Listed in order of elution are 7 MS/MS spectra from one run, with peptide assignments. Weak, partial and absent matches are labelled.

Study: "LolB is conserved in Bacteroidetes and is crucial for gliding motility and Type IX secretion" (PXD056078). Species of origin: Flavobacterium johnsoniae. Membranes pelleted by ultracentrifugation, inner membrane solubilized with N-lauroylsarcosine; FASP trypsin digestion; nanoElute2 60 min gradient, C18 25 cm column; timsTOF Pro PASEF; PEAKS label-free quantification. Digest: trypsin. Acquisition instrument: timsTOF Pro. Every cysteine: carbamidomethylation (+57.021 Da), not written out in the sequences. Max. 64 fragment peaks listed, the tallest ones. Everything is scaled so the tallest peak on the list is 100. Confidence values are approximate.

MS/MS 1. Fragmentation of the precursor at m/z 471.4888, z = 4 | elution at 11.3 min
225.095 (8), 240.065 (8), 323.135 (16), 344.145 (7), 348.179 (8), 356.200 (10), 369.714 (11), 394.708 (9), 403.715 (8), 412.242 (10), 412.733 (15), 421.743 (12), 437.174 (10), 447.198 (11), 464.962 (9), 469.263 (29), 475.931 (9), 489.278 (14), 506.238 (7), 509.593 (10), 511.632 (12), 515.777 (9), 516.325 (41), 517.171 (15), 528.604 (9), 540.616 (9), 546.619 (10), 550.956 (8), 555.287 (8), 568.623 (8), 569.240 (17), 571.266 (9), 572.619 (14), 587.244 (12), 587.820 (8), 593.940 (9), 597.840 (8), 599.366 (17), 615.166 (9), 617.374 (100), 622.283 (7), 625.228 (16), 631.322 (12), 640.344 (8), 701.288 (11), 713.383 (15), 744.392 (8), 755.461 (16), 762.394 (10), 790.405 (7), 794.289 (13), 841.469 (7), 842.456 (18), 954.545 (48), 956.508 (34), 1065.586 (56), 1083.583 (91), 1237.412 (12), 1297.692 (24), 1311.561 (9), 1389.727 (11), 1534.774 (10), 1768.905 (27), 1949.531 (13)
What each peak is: 516.325 [y4+]; 617.374 [y5+ +T]; 841.469 [y7+ +SH]; 954.545 [y8+ +L]; 1083.583 [y9+ +E]; 1297.692 [y11+ +DV]; 713.383 [y12++ +K]; 475.931 [y12+++]; 1768.905 [y15+ +DNN]; 701.288 [b6+]; 599.366 [y5-H2O+]; 469.263 [y8-NH3++]; 1065.586 [y9-H2O+]; 640.344 [y11-H2O++]; 569.240 [b5-NH3+]; 344.145 [internal DVE]
Assignment: NDNNKDVELSHTVNRK (high)

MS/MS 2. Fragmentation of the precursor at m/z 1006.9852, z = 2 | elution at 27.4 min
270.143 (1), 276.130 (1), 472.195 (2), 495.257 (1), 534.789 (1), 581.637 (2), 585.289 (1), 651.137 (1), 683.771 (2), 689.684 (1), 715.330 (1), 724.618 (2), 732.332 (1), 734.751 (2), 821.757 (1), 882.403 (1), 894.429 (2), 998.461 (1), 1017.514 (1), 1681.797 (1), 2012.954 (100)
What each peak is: 495.257 [y4+]; 1017.514 [y9+]; 732.332 [b7+]; 1681.797 [b15+]; 585.289 [b6-H2O+]; 998.461 [parent-NH3++]; 2012.954 [parent+]
Assignment: IDSTSVETYTGNHIYNAK (low)

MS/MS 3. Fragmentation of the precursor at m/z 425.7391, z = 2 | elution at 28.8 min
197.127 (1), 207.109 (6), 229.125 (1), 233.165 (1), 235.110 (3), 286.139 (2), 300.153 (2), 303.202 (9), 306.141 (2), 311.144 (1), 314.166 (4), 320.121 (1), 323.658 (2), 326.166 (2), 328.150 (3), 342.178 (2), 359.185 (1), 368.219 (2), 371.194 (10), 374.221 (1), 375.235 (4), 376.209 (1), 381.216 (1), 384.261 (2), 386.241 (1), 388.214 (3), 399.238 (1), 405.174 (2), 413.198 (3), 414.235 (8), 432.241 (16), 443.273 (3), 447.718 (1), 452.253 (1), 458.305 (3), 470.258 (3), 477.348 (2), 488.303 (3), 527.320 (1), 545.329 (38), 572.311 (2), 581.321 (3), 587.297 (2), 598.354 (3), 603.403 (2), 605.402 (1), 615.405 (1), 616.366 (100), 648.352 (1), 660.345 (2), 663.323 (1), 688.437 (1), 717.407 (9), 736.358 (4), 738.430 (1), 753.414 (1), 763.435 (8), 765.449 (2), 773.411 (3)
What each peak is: 303.202 [y3+ +GVK]; 432.241 [y4+ +E]; 545.329 [y5+ +L]; 616.366 [y6+ +A]; 763.435 [y7+ +F]; 235.110 [b2+ +SF]; 306.141 [b3+ +A]; 414.235 [y4-H2O+]; 527.320 [y5-H2O+]; 598.354 [y6-H2O+]; 286.139 [internal EGV]; 300.153 [internal LEG]; 371.194 [internal ALEG]
Assignment: SFALEGVK (high)

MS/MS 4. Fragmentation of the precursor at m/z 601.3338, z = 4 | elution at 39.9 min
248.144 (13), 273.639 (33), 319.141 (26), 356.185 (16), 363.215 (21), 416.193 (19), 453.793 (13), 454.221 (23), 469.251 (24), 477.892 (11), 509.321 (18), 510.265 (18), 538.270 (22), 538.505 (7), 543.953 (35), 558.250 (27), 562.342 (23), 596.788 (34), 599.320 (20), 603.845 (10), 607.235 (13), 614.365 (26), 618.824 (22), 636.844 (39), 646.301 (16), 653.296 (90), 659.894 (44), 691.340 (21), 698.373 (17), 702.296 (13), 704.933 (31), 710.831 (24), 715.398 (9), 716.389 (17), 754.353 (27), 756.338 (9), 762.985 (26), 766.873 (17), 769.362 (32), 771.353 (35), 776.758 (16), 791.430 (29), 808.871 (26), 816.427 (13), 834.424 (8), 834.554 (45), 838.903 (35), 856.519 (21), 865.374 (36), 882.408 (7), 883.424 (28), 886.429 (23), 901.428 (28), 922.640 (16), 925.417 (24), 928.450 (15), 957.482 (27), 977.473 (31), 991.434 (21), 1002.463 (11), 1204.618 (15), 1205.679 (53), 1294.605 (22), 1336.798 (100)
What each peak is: 509.321 [y4+]; 834.554 [y7+ +IVI]; 1336.798 [y12+]; 538.270 [b4+]; 653.296 [b5+ +D]; 754.353 [b6+ +T]; 882.408 [b7+ +Q]; 603.845 [y11-NH3++]; 659.894 [y12-H2O++]; 865.374 [b7-NH3+]; 977.473 [b8-H2O+]; 363.215 [internal PHK]
Assignment: KFDFDTQIALTNSSIVIPHKK (fairly high)

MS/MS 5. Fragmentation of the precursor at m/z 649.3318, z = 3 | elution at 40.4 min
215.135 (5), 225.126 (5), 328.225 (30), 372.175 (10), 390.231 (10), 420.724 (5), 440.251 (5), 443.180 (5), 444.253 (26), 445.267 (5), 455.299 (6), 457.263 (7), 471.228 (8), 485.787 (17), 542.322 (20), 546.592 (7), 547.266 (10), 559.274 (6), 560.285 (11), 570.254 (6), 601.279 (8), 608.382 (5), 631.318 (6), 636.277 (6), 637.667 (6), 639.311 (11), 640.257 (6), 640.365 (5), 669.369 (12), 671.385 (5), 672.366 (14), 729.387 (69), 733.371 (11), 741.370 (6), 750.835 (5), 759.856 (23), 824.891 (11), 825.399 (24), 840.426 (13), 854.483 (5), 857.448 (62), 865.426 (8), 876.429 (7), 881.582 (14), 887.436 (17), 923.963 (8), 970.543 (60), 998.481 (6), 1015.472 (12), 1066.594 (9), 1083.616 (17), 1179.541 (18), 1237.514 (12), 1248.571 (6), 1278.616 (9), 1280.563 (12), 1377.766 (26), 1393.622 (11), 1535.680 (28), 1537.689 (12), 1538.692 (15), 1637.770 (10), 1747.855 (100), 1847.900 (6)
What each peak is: 390.231 [y3+ +KDK]; 1015.472 [y8+]; 639.311 [y10++ +VY]; 1535.680 [y12+ +EE]; 824.891 [y13++ +I]; 1747.855 [y14+ +V]; 923.963 [y15++ +V]; 669.369 [b6+]; 865.426 [y14-H2O++]; 372.175 [internal IEE]
Assignment: VVVIEEVYEGEYFKDK (fairly high)
Likely co-fragmented peptide: TIILQGLDPATR, 2+, precursor 649.37. Ions: 328.225 [b3+]; 444.253 [y4+]; 672.366 [y6+]; 729.387 [y7+]; 857.448 [y8+]; 1083.616 [y10+]

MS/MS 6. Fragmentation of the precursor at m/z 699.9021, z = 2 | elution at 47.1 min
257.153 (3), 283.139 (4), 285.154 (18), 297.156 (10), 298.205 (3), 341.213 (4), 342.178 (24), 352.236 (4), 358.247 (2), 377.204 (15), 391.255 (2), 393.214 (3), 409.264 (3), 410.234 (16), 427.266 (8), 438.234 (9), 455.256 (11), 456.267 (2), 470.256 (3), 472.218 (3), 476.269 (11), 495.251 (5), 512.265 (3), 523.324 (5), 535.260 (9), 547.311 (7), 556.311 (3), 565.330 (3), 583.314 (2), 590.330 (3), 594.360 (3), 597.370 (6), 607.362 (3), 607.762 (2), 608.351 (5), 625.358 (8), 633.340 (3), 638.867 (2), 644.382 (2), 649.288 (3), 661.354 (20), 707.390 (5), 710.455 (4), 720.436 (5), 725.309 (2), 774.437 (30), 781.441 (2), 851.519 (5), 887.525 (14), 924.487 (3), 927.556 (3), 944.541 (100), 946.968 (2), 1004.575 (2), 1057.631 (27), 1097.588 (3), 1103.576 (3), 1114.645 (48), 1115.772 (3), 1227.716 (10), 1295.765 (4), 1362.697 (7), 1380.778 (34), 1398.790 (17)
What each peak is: 377.204 [y3+ +TEK]; 476.269 [y4+ +V]; 547.311 [y5+ +A]; 661.354 [y6+ +N]; 774.437 [y7+ +L]; 887.525 [y8+ +I]; 944.541 [y9+ +G]; 1057.631 [y10+ +I]; 1114.645 [y11+ +G]; 1227.716 [y12+ +L]; 285.154 [b3+ +NGL]; 342.178 [b4+ +G]; 455.256 [b5+ +I]; 625.358 [b7+ +GI]; 438.234 [b5-NH3+]; 495.251 [b6-NH3+]; 607.362 [b7-H2O+]; 608.351 [b7-NH3+]; 720.436 [b8-H2O+]; 1004.575 [b11-H2O+]; 427.266 [a5+]; 597.370 [a7+]; 1398.790 [parent+]
Assignment: NGLGIGILNAVTEK (high)

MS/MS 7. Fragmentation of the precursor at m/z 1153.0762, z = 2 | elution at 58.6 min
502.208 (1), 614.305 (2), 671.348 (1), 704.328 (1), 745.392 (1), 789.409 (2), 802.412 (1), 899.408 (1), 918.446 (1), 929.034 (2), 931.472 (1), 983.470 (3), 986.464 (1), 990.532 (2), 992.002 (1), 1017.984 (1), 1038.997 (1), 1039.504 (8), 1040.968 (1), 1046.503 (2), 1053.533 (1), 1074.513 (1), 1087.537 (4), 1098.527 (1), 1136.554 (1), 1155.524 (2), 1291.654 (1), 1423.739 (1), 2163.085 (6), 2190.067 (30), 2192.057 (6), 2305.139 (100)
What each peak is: 990.532 [y9+]; 614.305 [b6+]; 899.408 [b9+ +GEV]; 986.464 [b10+ +S]; 1038.997 [b20++]; 2190.067 [b21+ +L]; 2305.139 [parent+]
Assignment: AEGGWLGEVSTEVSGFKDLNLP (fairly high)